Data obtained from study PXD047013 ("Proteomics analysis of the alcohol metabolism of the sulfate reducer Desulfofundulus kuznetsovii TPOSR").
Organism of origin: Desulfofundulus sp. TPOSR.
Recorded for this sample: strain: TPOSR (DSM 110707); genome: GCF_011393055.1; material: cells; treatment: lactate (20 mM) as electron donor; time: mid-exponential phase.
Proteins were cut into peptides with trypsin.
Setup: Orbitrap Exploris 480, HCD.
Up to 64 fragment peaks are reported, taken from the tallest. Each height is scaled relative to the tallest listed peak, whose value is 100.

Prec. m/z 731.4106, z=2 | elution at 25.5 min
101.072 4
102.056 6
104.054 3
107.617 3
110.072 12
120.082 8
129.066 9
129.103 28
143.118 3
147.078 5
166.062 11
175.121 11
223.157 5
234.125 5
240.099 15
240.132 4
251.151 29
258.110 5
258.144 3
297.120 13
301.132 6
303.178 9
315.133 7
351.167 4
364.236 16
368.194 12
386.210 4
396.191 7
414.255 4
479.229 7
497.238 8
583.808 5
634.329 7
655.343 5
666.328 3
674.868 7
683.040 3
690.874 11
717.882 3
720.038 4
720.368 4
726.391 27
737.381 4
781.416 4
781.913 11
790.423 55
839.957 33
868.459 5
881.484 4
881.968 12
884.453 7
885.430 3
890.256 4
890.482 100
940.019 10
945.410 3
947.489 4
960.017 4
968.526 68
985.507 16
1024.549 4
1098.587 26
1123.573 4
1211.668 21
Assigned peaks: [(175.121, "y1 +R"), (737.381, "y7"), (884.453, "y8 +F"), (985.507, "y9 +T"), (1098.587, "y10 +I"), (1211.668, "y11 +I"), (674.868, "y12^2+ +H"), (251.151, "b2 +IH"), (364.236, "b3 +I"), (223.157, "a2"), (110.072, "imm. H"), (120.082, "imm. F")]
Match: IHIITFTSSSTVR, probability 0.99
Modifications: none
Molecular formula: C65H108N18O20
Precursor mass error: +5.4 ppm
Share of listed intensity explained: 22%
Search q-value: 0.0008
Protein match: uroporphyrinogen-III C-methyltransferase (SAMN02745219_03068, A0A1M6L736)
Position in protein: 434-446
Order taken from the database: T7-V12